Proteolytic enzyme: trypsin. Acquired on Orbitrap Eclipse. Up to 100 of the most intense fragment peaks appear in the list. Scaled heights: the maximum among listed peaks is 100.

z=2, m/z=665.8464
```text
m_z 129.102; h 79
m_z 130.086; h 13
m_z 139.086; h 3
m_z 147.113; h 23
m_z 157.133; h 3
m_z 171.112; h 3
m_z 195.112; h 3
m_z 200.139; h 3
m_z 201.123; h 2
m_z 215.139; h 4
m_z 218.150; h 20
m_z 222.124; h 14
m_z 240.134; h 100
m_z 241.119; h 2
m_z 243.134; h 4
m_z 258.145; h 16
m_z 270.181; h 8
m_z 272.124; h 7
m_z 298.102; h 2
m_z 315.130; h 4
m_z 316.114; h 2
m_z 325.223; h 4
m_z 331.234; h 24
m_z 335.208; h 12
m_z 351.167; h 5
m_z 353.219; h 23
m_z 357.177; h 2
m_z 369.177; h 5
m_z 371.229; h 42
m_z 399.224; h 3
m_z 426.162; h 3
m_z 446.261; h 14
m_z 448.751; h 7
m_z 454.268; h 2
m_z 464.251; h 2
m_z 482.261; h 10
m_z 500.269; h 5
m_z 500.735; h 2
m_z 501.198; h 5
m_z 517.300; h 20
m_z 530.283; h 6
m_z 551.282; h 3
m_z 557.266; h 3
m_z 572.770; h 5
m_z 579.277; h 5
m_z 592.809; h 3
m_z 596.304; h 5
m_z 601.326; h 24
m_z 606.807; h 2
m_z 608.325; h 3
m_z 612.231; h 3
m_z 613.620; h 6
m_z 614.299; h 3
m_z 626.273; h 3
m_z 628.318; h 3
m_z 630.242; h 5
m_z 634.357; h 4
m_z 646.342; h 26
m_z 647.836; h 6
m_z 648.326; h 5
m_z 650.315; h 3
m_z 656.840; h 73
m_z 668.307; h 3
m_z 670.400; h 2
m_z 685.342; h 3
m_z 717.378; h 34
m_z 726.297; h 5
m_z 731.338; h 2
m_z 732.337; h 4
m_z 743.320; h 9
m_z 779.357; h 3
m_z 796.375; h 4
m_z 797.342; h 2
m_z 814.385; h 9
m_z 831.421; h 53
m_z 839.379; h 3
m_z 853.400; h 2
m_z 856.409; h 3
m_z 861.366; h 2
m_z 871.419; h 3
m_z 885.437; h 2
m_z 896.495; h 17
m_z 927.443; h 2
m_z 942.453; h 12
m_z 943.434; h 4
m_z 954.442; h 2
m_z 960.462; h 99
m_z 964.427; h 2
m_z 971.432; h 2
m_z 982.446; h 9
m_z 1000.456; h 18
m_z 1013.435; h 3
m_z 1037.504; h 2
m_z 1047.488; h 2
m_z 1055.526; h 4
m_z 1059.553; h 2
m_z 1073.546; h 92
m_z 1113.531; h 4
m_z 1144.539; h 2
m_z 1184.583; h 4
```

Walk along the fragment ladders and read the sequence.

Precursor m/z = 665.8464, charge = 2+, neutral mass = 1329.678 Da.

y ladder (C-terminus first), start = water + proton (19.018):
y1 147.113: +128.095 = K
y2 218.150: +71.037 = A
y3 331.234: +113.084 = L/I
y4 446.261: +115.027 = D
y5 517.300: +71.039 = A
y6 646.342: +129.042 = E
y7 717.378: +71.036 = A
y8 831.421: +114.043 = N
y9 960.462: +129.041 = E
y10 1073.546: +113.084 = L/I
The whole peptide (MH+) lies 257.14 above the last y ion, matching a gap, perhaps E + K, or R + T

Stepping through the b ions from the N-terminus, beginning from a proton (1.007):
b2 258.145: +257.138 = a gap, perhaps E + K, or R + T
b3 371.229: +113.084 = L/I
b4 500.269: +129.040 = E
b? 814.385: +314.116 = a stretch that the mass alone does not identify
b? 885.437: +71.052 = A
b? 1000.456: +115.019 = D
b? 1113.531: +113.075 = L/I
b? 1184.583: +71.052 = A
What is left from the last b ion to MH+ less water: 128.09 = K

These steps get as far as [gap 257.138]LENAEADLAK, leaving the gaps open. I and L are not distinguished.

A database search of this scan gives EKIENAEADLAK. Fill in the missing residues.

EK weighs 257.138, for the gap of 257.138.
Total: 1329.678 Da calculated, 1329.678 Da from the precursor.

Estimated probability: 0.99
Peak annotations: 147.113: y1+, 218.150: y2+, 331.234: y3+, 446.261: y4+, 517.300: y5+, 646.342: y6+, 717.378: y7+, 831.421: y8+, 960.462: y9+, 1073.546: y10+, 601.326: y11++, 258.145: b2+, 371.229: b3+, 500.269: b4+, 814.385: b7+, 885.437: b8+, 1000.456: b9+, 500.735: b9++, 1113.531: b10+, 1184.583: b11+, 129.102: y1-H2O+, 130.086: y1-NH3+, 200.139: y2-H2O+, 201.123: y2-NH3+, 942.453: y9-H2O+, 943.434: y9-NH3+, 1055.526: y10-H2O+, 592.809: y11-NH3++, 240.134: b2-H2O+, 241.119: b2-NH3+, 353.219: b3-H2O+, 482.261: b4-H2O+, 596.304: b5-H2O+, 796.375: b7-H2O+, 982.446: b9-H2O+, 656.840: prec-H2O++, 215.139: internal IE-CO, 243.134: internal IE, 272.124: internal AEA, 298.102: internal EAD-H2O, 315.130: internal ENA, 316.114: internal EAD, 357.177: internal IEN